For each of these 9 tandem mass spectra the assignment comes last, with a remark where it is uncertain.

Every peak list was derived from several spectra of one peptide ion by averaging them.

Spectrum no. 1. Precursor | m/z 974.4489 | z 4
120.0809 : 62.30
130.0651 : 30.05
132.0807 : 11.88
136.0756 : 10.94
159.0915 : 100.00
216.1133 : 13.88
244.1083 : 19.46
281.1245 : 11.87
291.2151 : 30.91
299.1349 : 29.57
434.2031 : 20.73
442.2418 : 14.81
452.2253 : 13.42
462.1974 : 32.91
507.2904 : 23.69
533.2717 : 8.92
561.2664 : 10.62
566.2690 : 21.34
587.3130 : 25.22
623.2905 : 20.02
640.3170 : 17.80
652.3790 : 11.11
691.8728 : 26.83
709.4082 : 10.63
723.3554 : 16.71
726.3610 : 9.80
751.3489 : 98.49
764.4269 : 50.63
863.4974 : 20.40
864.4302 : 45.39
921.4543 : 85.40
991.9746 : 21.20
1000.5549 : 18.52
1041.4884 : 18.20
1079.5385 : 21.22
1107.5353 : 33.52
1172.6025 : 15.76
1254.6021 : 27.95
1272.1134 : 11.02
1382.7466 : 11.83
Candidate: [iTRAQ4plex]-GSYNGQIGWFPSNYVTEEGDS[Phospho]PLGDHVGSLSEK[iTRAQ4plex] (0.90)
Bond coverage: 15 of 32 | Protein match: SH2/SH3 adapter protein Nck1 (Nck1, Q99M51)
Assignments:
120.0809 : 62.30 = immonium F
130.0651 : 30.05 = ?
132.0807 : 11.88 = ?
136.0756 : 10.94 = immonium Y
159.0915 : 100.00 = immonium W
216.1133 : 13.88 = GW-CO internal
244.1083 : 19.46 = GW internal
281.1245 : 11.87 = PSN-H2O internal
291.2151 : 30.91 = y1
299.1349 : 29.57 = PSN internal
434.2031 : 20.73 = ?
442.2418 : 14.81 = ?
452.2253 : 13.42 = b3
462.1974 : 32.91 = PSNY internal
507.2904 : 23.69 = y3
533.2717 : 8.92 = ?
561.2664 : 10.62 = PSNYV internal
566.2690 : 21.34 = b4
587.3130 : 25.22 = ?
623.2905 : 20.02 = b5
640.3170 : 17.80 = ?
652.3790 : 11.11 = ?
691.8728 : 26.83 = y12++
709.4082 : 10.63 = ?
723.3554 : 16.71 = a6
726.3610 : 9.80 = ?
751.3489 : 98.49 = b6
764.4269 : 50.63 = y6
863.4974 : 20.40 = y7
864.4302 : 45.39 = b7
921.4543 : 85.40 = b8
991.9746 : 21.20 = y18-H3PO4++
1000.5549 : 18.52 = y8
1041.4884 : 18.20 = ?
1079.5385 : 21.22 = a9
1107.5353 : 33.52 = b9
1172.6025 : 15.76 = y10
1254.6021 : 27.95 = b10
1272.1134 : 11.02 = y23-H3PO4++
1382.7466 : 11.83 = y12

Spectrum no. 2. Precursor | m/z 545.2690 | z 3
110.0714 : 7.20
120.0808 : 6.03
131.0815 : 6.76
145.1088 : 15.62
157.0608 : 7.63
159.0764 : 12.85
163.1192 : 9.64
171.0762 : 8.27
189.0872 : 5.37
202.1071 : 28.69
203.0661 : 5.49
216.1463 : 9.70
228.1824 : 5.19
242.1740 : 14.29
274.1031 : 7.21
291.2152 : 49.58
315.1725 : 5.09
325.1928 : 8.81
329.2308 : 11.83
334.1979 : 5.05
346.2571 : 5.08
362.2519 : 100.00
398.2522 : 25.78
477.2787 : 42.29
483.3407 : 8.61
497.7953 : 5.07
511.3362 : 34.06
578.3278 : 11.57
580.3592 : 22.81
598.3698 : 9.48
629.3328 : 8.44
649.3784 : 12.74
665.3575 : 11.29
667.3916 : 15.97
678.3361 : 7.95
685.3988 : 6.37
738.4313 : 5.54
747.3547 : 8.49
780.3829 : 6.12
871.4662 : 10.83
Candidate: [iTRAQ4plex]-ALS[Phospho]LSSADSTDAK[iTRAQ4plex] (0.98)
Bond coverage: 8 of 12 | Protein match: Protein PRRC2B (Prrc2b, Q7TPM1)
Assignments:
110.0714 : 7.20 = ?
120.0808 : 6.03 = ?
131.0815 : 6.76 = SA-CO internal
145.1088 : 15.62 = whole tag
157.0608 : 7.63 = ?
159.0764 : 12.85 = SA internal
163.1192 : 9.64 = ?
171.0762 : 8.27 = ST-H2O internal
189.0872 : 5.37 = ST internal
202.1071 : 28.69 = ?
203.0661 : 5.49 = DS internal
216.1463 : 9.70 = b1
228.1824 : 5.19 = ?
242.1740 : 14.29 = ?
274.1031 : 7.21 = SAD internal
291.2152 : 49.58 = y1
315.1725 : 5.09 = ?
325.1928 : 8.81 = ?
329.2308 : 11.83 = b2
334.1979 : 5.05 = ?
346.2571 : 5.08 = ?
362.2519 : 100.00 = y2
398.2522 : 25.78 = b3-H3PO4
477.2787 : 42.29 = y3
483.3407 : 8.61 = ?
497.7953 : 5.07 = ?
511.3362 : 34.06 = b4-H3PO4
578.3278 : 11.57 = y4
580.3592 : 22.81 = ?
598.3698 : 9.48 = b5-H3PO4
629.3328 : 8.44 = ?
649.3784 : 12.74 = ?
665.3575 : 11.29 = y5
667.3916 : 15.97 = ?
678.3361 : 7.95 = b5-H2O
685.3988 : 6.37 = b6-H3PO4
738.4313 : 5.54 = ?
747.3547 : 8.49 = ?
780.3829 : 6.12 = y6
871.4662 : 10.83 = b8-H3PO4

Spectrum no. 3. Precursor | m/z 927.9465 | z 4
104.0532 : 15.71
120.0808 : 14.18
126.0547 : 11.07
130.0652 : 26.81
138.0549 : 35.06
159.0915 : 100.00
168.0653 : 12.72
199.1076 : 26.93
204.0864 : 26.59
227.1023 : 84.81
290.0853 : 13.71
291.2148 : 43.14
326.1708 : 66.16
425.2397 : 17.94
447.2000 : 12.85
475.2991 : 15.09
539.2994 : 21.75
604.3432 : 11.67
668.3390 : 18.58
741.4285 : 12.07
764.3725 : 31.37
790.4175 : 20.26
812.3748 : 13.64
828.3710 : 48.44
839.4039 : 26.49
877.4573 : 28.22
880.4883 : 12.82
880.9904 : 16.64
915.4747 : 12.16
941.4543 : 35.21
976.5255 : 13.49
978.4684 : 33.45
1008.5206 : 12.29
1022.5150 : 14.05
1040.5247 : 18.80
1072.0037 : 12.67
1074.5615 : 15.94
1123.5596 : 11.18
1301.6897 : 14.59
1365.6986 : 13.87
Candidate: [iTRAQ4plex]-TLQK[iTRAQ4plex]RDS[Phospho]FIGT[Phospho]PYWMAPEVVLC[Carbamidomethyl]ETM[Oxidation]K[iTRAQ4plex] (0.40); or [iTRAQ4plex]-T[Phospho]LQK[iTRAQ4plex]RDSFIGT[Phospho]PYWMAPEVVLC[Carbamidomethyl]ETM[Oxidation]K[iTRAQ4plex] (0.20); or [iTRAQ4plex]-T[Phospho]LQK[iTRAQ4plex]RDS[Phospho]FIGTPYWMAPEVVLC[Carbamidomethyl]ETM[Oxidation]K[iTRAQ4plex] (0.15); or [iTRAQ4plex]-TLQK[iTRAQ4plex]RDSFIGT[Phospho]PY[Phospho]WMAPEVVLC[Carbamidomethyl]ETM[Oxidation]K[iTRAQ4plex] (0.10)
Protein match: Serine/threonine-protein kinase 10 (Stk10, O55098)
Assignments under the best match:
104.0532 : 15.71 = immonium M
120.0808 : 14.18 = immonium F
126.0547 : 11.07 = ?
130.0652 : 26.81 = ?
138.0549 : 35.06 = ?
159.0915 : 100.00 = immonium W
168.0653 : 12.72 = ?
199.1076 : 26.93 = PE-CO internal
204.0864 : 26.59 = ?
227.1023 : 84.81 = PE internal
290.0853 : 13.71 = C[Carbamidomethyl]E internal
291.2148 : 43.14 = y1
326.1708 : 66.16 = PEV internal
425.2397 : 17.94 = PEVV internal
447.2000 : 12.85 = PYW internal
475.2991 : 15.09 = y3-CH4SO
539.2994 : 21.75 = y3
604.3432 : 11.67 = y4-CH4SO
668.3390 : 18.58 = y4
741.4285 : 12.07 = ?
764.3725 : 31.37 = y5-CH4SO
790.4175 : 20.26 = ?
812.3748 : 13.64 = ?
828.3710 : 48.44 = y5
839.4039 : 26.49 = b11-H2O++
877.4573 : 28.22 = y6-CH4SO
880.4883 : 12.82 = ?
880.9904 : 16.64 = ?
915.4747 : 12.16 = ?
941.4543 : 35.21 = y6
976.5255 : 13.49 = y7-CH4SO
978.4684 : 33.45 = b13++
1008.5206 : 12.29 = ?
1022.5150 : 14.05 = y7-H2O
1040.5247 : 18.80 = y7
1072.0037 : 12.67 = ?
1074.5615 : 15.94 = ?
1123.5596 : 11.18 = b16-H3PO4++
1301.6897 : 14.59 = y10-CH4SO
1365.6986 : 13.87 = y10

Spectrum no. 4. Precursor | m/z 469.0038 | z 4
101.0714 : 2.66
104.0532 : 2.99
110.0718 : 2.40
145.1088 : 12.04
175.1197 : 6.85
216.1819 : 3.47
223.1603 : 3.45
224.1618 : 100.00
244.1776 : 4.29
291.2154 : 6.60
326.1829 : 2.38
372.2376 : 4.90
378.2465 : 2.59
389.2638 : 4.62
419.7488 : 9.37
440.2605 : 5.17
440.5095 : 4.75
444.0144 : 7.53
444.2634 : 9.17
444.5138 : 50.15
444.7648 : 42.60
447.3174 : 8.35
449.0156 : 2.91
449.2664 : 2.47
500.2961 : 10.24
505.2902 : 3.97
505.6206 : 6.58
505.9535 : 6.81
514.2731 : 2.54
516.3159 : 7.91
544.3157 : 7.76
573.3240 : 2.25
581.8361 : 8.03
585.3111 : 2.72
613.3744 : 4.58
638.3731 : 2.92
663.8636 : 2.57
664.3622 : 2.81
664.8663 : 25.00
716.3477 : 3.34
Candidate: [iTRAQ4plex]-YRSRS[Phospho]LK[iTRAQ4plex]S[Phospho]K[iTRAQ4plex]R (0.25); or [iTRAQ4plex]-VQQLMAK[iTRAQ4plex]GS[Phospho]DK[iTRAQ4plex]R (0.20); or [iTRAQ4plex]-YRS[Phospho]RSLK[iTRAQ4plex]S[Phospho]K[iTRAQ4plex]R (0.15); or [iTRAQ4plex]-YRS[Phospho]RS[Phospho]LK[iTRAQ4plex]SK[iTRAQ4plex]R (0.10)
Assignments under the best match:
101.0714 : 2.66 = ?
104.0532 : 2.99 = ?
110.0718 : 2.40 = ?
145.1088 : 12.04 = whole tag
175.1197 : 6.85 = y1
216.1819 : 3.47 = ?
223.1603 : 3.45 = ?
224.1618 : 100.00 = y2++
244.1776 : 4.29 = ?
291.2154 : 6.60 = ?
326.1829 : 2.38 = ?
372.2376 : 4.90 = ?
378.2465 : 2.59 = ?
389.2638 : 4.62 = ?
419.7488 : 9.37 = ?
440.2605 : 5.17 = ?
440.5095 : 4.75 = ?
444.0144 : 7.53 = ?
444.2634 : 9.17 = ?
444.5138 : 50.15 = precursor-H3PO4++++
444.7648 : 42.60 = precursor-H3PO4++++ iso1
447.3174 : 8.35 = y2
449.0156 : 2.91 = ?
449.2664 : 2.47 = ?
500.2961 : 10.24 = y5++
505.2902 : 3.97 = ?
505.6206 : 6.58 = ?
505.9535 : 6.81 = ?
514.2731 : 2.54 = ?
516.3159 : 7.91 = ?
544.3157 : 7.76 = ?
573.3240 : 2.25 = ?
581.8361 : 8.03 = ?
585.3111 : 2.72 = ?
613.3744 : 4.58 = ?
638.3731 : 2.92 = ?
663.8636 : 2.57 = ?
664.3622 : 2.81 = ?
664.8663 : 25.00 = b8-H3PO4++
716.3477 : 3.34 = ?

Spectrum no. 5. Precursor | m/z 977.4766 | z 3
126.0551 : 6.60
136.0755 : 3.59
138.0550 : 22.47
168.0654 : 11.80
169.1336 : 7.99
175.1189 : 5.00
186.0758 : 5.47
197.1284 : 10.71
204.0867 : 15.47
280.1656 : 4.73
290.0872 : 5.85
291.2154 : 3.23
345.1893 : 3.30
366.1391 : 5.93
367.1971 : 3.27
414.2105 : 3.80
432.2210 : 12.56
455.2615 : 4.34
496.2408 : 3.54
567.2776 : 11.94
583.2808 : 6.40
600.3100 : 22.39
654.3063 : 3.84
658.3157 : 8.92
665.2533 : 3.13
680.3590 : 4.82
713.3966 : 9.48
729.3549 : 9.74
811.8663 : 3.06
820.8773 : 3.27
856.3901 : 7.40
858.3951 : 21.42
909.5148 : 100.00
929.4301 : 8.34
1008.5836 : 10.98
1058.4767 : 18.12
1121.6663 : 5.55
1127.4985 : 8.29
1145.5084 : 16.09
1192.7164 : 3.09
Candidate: [iTRAQ4plex]-AESPEAEAESPLSS[Phospho]EALVPVLPAQER (0.45); or [iTRAQ4plex]-AESPEAEAESPLS[Phospho]SEALVPVLPAQER (0.45); or [iTRAQ4plex]-AESPEAEAES[Phospho]PLSSEALVPVLPAQER (0.10)
Protein match: Peptidase inhibitor 16 (Pi16, Q9ET66)
Assignments under the best match:
126.0551 : 6.60 = ?
136.0755 : 3.59 = ?
138.0550 : 22.47 = ?
168.0654 : 11.80 = ?
169.1336 : 7.99 = VP-CO internal
175.1189 : 5.00 = y1
186.0758 : 5.47 = ?
197.1284 : 10.71 = VP internal
204.0867 : 15.47 = ?
280.1656 : 4.73 = ?
290.0872 : 5.85 = ?
291.2154 : 3.23 = ?
345.1893 : 3.30 = b2
366.1391 : 5.93 = ?
367.1971 : 3.27 = ?
414.2105 : 3.80 = b3-H2O
432.2210 : 12.56 = b3
455.2615 : 4.34 = y8++
496.2408 : 3.54 = ?
567.2776 : 11.94 = ?
583.2808 : 6.40 = y5-NH3
600.3100 : 22.39 = y5
654.3063 : 3.84 = ?
658.3157 : 8.92 = b5
665.2533 : 3.13 = PLSS[Phospho]EA internal
680.3590 : 4.82 = ?
713.3966 : 9.48 = y6
729.3549 : 9.74 = b6
811.8663 : 3.06 = ?
820.8773 : 3.27 = ?
856.3901 : 7.40 = ?
858.3951 : 21.42 = b7
909.5148 : 100.00 = y8
929.4301 : 8.34 = b8
1008.5836 : 10.98 = y9
1058.4767 : 18.12 = b9
1121.6663 : 5.55 = y10
1127.4985 : 8.29 = b10-H2O
1145.5084 : 16.09 = b10
1192.7164 : 3.09 = ?

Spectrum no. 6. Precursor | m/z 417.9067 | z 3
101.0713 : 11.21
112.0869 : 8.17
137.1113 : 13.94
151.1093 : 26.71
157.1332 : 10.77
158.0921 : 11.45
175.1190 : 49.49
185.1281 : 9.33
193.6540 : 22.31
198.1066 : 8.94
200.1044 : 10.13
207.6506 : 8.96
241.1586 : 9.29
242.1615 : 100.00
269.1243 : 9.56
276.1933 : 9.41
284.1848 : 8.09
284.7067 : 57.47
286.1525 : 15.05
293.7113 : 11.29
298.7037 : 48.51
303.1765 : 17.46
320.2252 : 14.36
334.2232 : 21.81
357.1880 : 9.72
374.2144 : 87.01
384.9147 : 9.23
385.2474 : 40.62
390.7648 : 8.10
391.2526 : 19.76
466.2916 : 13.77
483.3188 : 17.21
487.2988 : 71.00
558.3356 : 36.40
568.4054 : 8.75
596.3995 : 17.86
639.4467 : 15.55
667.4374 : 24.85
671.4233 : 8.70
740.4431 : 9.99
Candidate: [iTRAQ4plex]-RLS[Phospho]LALAQR (0.99)
Bond coverage: 8 of 8
Assignments:
101.0713 : 11.21 = immonium Q
112.0869 : 8.17 = immonium R-NH3
137.1113 : 13.94 = ?
151.1093 : 26.71 = b1++
157.1332 : 10.77 = LA-CO internal
158.0921 : 11.45 = y1-NH3
175.1190 : 49.49 = y1
185.1281 : 9.33 = LA internal
193.6540 : 22.31 = ?
198.1066 : 8.94 = ?
200.1044 : 10.13 = AQ internal
207.6506 : 8.96 = b2++
241.1586 : 9.29 = ?
242.1615 : 100.00 = b3-H3PO4++
269.1243 : 9.56 = ?
276.1933 : 9.41 = ?
284.1848 : 8.09 = ?
284.7067 : 57.47 = ?
286.1525 : 15.05 = y2-NH3
293.7113 : 11.29 = ?
298.7037 : 48.51 = b4-H3PO4++
303.1765 : 17.46 = y2
320.2252 : 14.36 = ?
334.2232 : 21.81 = b5-H3PO4++
357.1880 : 9.72 = y3-NH3
374.2144 : 87.01 = y3
384.9147 : 9.23 = ?
385.2474 : 40.62 = precursor-H3PO4+++
390.7648 : 8.10 = b6-H3PO4++
391.2526 : 19.76 = ?
466.2916 : 13.77 = ?
483.3188 : 17.21 = b3-H3PO4
487.2988 : 71.00 = y4
558.3356 : 36.40 = y5
568.4054 : 8.75 = ?
596.3995 : 17.86 = b4-H3PO4
639.4467 : 15.55 = ?
667.4374 : 24.85 = b5-H3PO4
671.4233 : 8.70 = y6
740.4431 : 9.99 = y7-H3PO4

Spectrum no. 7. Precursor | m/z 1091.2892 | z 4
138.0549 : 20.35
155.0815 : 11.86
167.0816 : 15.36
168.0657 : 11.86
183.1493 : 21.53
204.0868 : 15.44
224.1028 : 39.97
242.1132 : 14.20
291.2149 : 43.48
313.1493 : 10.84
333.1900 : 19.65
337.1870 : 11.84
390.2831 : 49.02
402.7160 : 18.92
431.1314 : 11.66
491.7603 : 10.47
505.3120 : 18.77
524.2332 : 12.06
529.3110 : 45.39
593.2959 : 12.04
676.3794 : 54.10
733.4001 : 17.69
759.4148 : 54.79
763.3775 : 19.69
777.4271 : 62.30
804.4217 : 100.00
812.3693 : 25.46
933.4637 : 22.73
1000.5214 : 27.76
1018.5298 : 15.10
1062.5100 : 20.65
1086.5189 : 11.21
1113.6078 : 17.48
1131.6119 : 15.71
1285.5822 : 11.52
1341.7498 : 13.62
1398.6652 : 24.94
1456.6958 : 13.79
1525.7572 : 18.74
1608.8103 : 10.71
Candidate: [iTRAQ4plex]-STPVFTPGSLPIPSQPEFSHDIFIPS[Phospho]PSLEEPSDDVK[iTRAQ4plex] (0.65); or [iTRAQ4plex]-STPVFTPGSLPIPSQPEFSHDIFIPSPS[Phospho]LEEPSDDVK[iTRAQ4plex] (0.25)
Protein match: TP53-binding protein 1 (Tp53bp1, P70399)
Assignments under the best match:
138.0549 : 20.35 = ?
155.0815 : 11.86 = PG internal
167.0816 : 15.36 = ?
168.0657 : 11.86 = ?
183.1493 : 21.53 = ?
204.0868 : 15.44 = ?
224.1028 : 39.97 = PGS-H2O internal
242.1132 : 14.20 = PGS internal
291.2149 : 43.48 = y1
313.1493 : 10.84 = PSQ internal
333.1900 : 19.65 = b2
337.1870 : 11.84 = ?
390.2831 : 49.02 = y2
402.7160 : 18.92 = y6++
431.1314 : 11.66 = ?
491.7603 : 10.47 = ?
505.3120 : 18.77 = y3
524.2332 : 12.06 = ?
529.3110 : 45.39 = b4
593.2959 : 12.04 = ?
676.3794 : 54.10 = b5
733.4001 : 17.69 = ?
759.4148 : 54.79 = b6-H2O
763.3775 : 19.69 = y13-H3PO4++
777.4271 : 62.30 = b6
804.4217 : 100.00 = y6
812.3693 : 25.46 = y13++
933.4637 : 22.73 = y7
1000.5214 : 27.76 = b9-H2O
1018.5298 : 15.10 = b9
1062.5100 : 20.65 = y8
1086.5189 : 11.21 = ?
1113.6078 : 17.48 = b10-H2O
1131.6119 : 15.71 = b10
1285.5822 : 11.52 = ?
1341.7498 : 13.62 = b12
1398.6652 : 24.94 = ?
1456.6958 : 13.79 = ?
1525.7572 : 18.74 = y13-H3PO4
1608.8103 : 10.71 = ?

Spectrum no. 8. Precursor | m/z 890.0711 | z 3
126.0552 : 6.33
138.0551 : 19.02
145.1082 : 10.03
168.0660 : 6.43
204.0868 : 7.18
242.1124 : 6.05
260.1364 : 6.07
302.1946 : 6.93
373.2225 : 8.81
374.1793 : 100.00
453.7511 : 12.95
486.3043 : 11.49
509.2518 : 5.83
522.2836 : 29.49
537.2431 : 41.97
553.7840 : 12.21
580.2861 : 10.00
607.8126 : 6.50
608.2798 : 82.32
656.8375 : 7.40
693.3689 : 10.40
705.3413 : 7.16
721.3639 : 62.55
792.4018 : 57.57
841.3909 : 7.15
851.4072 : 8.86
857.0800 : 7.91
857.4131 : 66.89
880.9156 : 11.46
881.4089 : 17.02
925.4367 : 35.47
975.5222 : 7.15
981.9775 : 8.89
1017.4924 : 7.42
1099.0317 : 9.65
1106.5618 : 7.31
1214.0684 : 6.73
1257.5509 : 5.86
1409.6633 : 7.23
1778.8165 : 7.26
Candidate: [iTRAQ4plex]-GGDYALAPGSQSSEMS[Phospho]LRDC[Carbamidomethyl]K[iTRAQ4plex]A (0.95)
Bond coverage: 7 of 21
Assignments:
126.0552 : 6.33 = ?
138.0551 : 19.02 = ?
145.1082 : 10.03 = whole tag
168.0660 : 6.43 = ?
204.0868 : 7.18 = ?
242.1124 : 6.05 = PGS internal
260.1364 : 6.07 = ?
302.1946 : 6.93 = ?
373.2225 : 8.81 = ?
374.1793 : 100.00 = b3
453.7511 : 12.95 = y6++
486.3043 : 11.49 = ?
509.2518 : 5.83 = a4
522.2836 : 29.49 = y3
537.2431 : 41.97 = b4
553.7840 : 12.21 = y8-H3PO4++
580.2861 : 10.00 = a5
607.8126 : 6.50 = ?
608.2798 : 82.32 = b5
656.8375 : 7.40 = ?
693.3689 : 10.40 = a6
705.3413 : 7.16 = y11-H3PO4++
721.3639 : 62.55 = b6
792.4018 : 57.57 = b7
841.3909 : 7.15 = y14-H3PO4++
851.4072 : 8.86 = ?
857.0800 : 7.91 = ?
857.4131 : 66.89 = precursor-H3PO4+++
880.9156 : 11.46 = ?
881.4089 : 17.02 = ?
925.4367 : 35.47 = y16-H3PO4++
975.5222 : 7.15 = y7-H3PO4
981.9775 : 8.89 = y17-H3PO4++
1017.4924 : 7.42 = y18-H3PO4++
1099.0317 : 9.65 = y19-H3PO4++
1106.5618 : 7.31 = y8-H3PO4
1214.0684 : 6.73 = ?
1257.5509 : 5.86 = ?
1409.6633 : 7.23 = y11-H3PO4
1778.8165 : 7.26 = y15-H3PO4

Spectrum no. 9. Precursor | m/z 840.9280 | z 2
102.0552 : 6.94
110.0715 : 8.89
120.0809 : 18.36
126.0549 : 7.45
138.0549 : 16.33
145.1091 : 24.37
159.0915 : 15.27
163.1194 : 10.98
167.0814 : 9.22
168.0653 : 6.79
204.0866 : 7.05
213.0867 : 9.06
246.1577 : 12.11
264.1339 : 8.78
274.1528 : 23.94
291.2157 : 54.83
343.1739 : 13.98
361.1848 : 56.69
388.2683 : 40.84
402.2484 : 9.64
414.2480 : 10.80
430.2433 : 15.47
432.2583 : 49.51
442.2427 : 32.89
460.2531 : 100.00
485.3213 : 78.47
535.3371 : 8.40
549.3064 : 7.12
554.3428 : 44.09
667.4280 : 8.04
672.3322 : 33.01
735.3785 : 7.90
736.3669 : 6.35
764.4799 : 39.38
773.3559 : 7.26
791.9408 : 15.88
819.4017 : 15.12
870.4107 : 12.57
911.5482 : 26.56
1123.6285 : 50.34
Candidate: [iTRAQ4plex]-ESVPDFPLS[Phospho]PPK[iTRAQ4plex] (0.99)
Bond coverage: 8 of 11 | Protein match: Stathmin (Stmn1, P54227)
Assignments:
102.0552 : 6.94 = immonium E
110.0715 : 8.89 = ?
120.0809 : 18.36 = immonium F
126.0549 : 7.45 = ?
138.0549 : 16.33 = ?
145.1091 : 24.37 = whole tag
159.0915 : 15.27 = ?
163.1194 : 10.98 = ?
167.0814 : 9.22 = ?
168.0653 : 6.79 = ?
204.0866 : 7.05 = ?
213.0867 : 9.06 = PD internal
246.1577 : 12.11 = a1
264.1339 : 8.78 = ?
274.1528 : 23.94 = b1
291.2157 : 54.83 = y1
343.1739 : 13.98 = b2-H2O
361.1848 : 56.69 = b2
388.2683 : 40.84 = y2
402.2484 : 9.64 = ?
414.2480 : 10.80 = ?
430.2433 : 15.47 = ?
432.2583 : 49.51 = a3
442.2427 : 32.89 = b3-H2O
460.2531 : 100.00 = b3
485.3213 : 78.47 = y3
535.3371 : 8.40 = ?
549.3064 : 7.12 = ?
554.3428 : 44.09 = y4-H3PO4
667.4280 : 8.04 = y5-H3PO4
672.3322 : 33.01 = b5
735.3785 : 7.90 = ?
736.3669 : 6.35 = ?
764.4799 : 39.38 = y6-H3PO4
773.3559 : 7.26 = ?
791.9408 : 15.88 = precursor-H3PO4++
819.4017 : 15.12 = b6
870.4107 : 12.57 = ?
911.5482 : 26.56 = y7-H3PO4
1123.6285 : 50.34 = y9-H3PO4

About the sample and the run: Organism(s): Mus musculus. These are HCD spectra.